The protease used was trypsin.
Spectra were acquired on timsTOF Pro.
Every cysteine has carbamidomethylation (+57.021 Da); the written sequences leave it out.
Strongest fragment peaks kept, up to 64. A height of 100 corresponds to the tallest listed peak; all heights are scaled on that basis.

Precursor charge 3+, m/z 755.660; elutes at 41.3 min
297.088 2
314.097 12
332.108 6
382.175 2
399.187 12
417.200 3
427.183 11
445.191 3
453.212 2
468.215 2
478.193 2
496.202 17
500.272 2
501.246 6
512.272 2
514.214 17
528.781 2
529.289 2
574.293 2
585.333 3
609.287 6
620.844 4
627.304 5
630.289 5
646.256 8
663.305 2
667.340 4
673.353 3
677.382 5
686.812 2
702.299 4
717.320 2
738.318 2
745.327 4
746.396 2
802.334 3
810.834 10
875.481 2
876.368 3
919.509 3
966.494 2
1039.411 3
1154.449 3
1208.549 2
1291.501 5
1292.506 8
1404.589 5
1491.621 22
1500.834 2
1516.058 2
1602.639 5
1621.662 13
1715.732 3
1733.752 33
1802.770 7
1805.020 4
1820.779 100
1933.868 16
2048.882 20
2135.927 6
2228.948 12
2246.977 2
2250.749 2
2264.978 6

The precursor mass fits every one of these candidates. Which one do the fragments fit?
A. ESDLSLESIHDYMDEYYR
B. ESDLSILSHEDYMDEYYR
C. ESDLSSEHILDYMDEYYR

(A)
Matched b and y ions stand at 18 for A, 14 for B and 13 for C.

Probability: 99%
Explained peaks: 314.097 b3-H2O | 332.108 b3 | 417.200 a4 | 427.183 b4-H2O | 445.191 b4 | 453.212 internal SIHD | 501.246 y3 | 514.214 b5-H2O | 627.304 b6-H2O | 630.289 y4 | 646.256 y9++ | 745.327 y5 | 802.334 y12-NH3++ | 810.834 y12++ | 876.368 y6 | 1039.411 y7 | 1154.449 y8 | 1208.549 b11-H2O | 1291.501 y9 | 1404.589 y10 | 1491.621 y11 | 1602.639 y12-H2O | 1715.732 y13-H2O | 1733.752 y13 | 1802.770 y14-H2O | 1820.779 y14 | 1933.868 y15 | 2048.882 y16 | 2135.927 y17 | 2264.978 p